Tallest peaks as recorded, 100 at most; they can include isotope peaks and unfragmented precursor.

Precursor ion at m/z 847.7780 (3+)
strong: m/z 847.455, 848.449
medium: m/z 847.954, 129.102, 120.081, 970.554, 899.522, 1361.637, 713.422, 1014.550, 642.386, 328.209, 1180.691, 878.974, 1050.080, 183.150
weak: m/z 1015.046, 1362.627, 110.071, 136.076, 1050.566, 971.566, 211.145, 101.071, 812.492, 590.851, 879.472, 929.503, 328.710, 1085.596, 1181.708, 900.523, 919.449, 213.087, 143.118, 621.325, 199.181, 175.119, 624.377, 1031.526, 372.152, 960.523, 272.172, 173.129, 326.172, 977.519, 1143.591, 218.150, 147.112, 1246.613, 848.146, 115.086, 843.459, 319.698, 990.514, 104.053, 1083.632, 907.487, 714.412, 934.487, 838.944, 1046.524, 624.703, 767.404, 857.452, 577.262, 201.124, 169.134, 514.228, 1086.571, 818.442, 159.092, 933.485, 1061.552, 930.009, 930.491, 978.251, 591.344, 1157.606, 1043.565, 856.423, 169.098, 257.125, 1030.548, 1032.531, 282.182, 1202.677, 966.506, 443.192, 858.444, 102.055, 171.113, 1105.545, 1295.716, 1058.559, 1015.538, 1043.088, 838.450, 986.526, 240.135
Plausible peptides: no confident match
Precursor neutral mass: 2540.312 Da

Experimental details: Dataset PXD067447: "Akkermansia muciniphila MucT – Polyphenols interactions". Species: Akkermansia muciniphila ATCC BAA-835. The peptides come from proteins digested with trypsin. Tandem mass spectra were obtained on Orbitrap Exploris 480 by means of HCD fragmentation.